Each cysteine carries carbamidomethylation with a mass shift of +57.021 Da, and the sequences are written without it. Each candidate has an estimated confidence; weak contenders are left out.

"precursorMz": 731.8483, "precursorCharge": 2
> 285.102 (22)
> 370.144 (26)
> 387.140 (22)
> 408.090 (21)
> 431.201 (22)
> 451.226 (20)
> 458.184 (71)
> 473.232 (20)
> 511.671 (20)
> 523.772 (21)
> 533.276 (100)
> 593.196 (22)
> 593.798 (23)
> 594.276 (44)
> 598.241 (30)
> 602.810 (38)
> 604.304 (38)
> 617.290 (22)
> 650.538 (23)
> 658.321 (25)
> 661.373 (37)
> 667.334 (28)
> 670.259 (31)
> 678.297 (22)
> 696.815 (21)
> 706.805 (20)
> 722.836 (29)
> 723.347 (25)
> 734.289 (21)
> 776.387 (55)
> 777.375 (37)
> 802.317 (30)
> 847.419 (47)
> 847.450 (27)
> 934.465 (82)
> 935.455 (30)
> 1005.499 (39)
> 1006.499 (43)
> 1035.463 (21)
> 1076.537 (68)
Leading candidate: EEQAASADKPNFR [highly likely, 90%]
Mods: none | Elemental formula: C61H95N19O23 | Calculated mass: 1461.6848 Da | Backbone bonds with an ion: 9 of 12 | Measured neutral mass: 1461.682 Da | Termini: one end was not made by the enzyme
Fragment assignments:
387.140 → b3
458.184 → b4
533.276 → y4
593.798 → y11-H2O++
598.241 → b6-H2O
602.810 → y11++
658.321 → y12-H2O++
661.373 → y5
667.334 → y12++
670.259 → b7-NH3
722.836 → precursor-H2O++
776.387 → y6
802.317 → b8
847.450 → y7
934.465 → y8
1005.499 → y9
1006.499 → y9 isotope
1076.537 → y10

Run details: Conditions of this sample: organism: Macaca fascicularis; material: sperm. Proteins were proteolysed with trypsin. Instrument of acquisition: timsTOF Pro.